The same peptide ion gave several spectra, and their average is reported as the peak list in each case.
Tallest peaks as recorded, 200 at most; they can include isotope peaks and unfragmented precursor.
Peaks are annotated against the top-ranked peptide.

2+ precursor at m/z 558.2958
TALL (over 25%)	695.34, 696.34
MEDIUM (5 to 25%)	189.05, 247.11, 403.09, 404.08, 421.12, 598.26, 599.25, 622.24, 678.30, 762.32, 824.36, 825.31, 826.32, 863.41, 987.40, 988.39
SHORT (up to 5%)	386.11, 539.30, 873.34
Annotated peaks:
- 695.34: y7
- 696.34: y7 isotope
- 824.36: y8
- 598.26: y6
- 987.40: y9
- 826.32: a8
- 421.12: b3
- 403.09: b3-H2O
- 988.39: y9 isotope
- 825.31: y8 isotope
- 678.30: y7-NH3
- 599.25: y6 isotope
First choice: KYEPPAAPSR, high, 90%
Modified residues: none; Calculated monoisotopic mass: 1114.5771 Da; Bond coverage: 4 of 9

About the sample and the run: Biological source: Zea mays. Fragmentation method: HCD. Fragment tolerance: 0.5 m/z.